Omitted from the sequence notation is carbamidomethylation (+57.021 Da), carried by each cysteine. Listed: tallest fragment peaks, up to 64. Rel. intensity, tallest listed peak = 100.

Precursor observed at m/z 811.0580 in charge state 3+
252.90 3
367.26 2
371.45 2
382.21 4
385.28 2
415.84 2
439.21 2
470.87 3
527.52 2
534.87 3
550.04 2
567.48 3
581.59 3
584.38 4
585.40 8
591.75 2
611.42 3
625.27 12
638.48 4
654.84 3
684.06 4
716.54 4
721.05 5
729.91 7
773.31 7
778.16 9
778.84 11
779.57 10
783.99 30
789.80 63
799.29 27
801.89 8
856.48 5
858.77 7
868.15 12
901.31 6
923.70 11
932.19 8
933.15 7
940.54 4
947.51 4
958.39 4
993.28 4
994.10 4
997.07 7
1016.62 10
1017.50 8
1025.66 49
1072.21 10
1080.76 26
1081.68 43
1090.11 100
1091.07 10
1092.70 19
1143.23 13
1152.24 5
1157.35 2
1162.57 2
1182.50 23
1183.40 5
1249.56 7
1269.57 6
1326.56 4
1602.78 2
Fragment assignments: y(3) = 385.28 | y(5) = 585.40 | y(7)^2+ = 415.84 | y(8) = 958.39 | y(10) = 1162.57 | y(10)^2+ = 581.59 | y(11) = 1249.56 | y(11)^2+ = 625.27 | y(15)^2+ = 868.15 | y(17)^2+ = 997.07 | y(18)^2+ = 1025.66 | y(18)^3+ = 684.06 | y(19)^2+ = 1090.11 | b(3) = 382.21 | b(4) = 439.21 | b(10) = 1182.50 | b(10)^2+ = 591.75 | b(11) = 1269.57 | b(12) = 1326.56 | b(19)^2+ = 1092.70 | b(20)^2+ = 1143.23 | y(3)-H2O = 367.26 | y(18)-H2O^2+ = 1016.62 | b(12)-H2O^2+ = 654.84 | b(16)^2+ or y(16)-H2O^2+ = 923.70 | b(10) iso1 = 1183.40
ID: [Delta:H(2)C(2)]-LLEGEESRLESGM[Oxidation]QNMSIHTK
Estimated confidence: 85%
Modifications: an acetaldehyde adduct on the N-terminus and oxidation on M13
Monoisotopic mass: 2430.1519 Da
Mass error: +0.1 ppm
Matched intensity: 46%
Bonds covered: 13 of 20
Organism: Homo sapiens
Residues the ladder does not order: L1-L2, S7-E10, N15-M16, S17-I18

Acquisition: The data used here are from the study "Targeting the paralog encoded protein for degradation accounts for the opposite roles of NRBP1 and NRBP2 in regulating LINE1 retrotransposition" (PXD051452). Organism of origin: Homo sapiens. Recorded for this sample: strain: MCF-7; material: cells; extract: immunoprecipitate, in-gel trypsin digest. Digest: trypsin. Fragment m/z values are accurate only to about 0.5.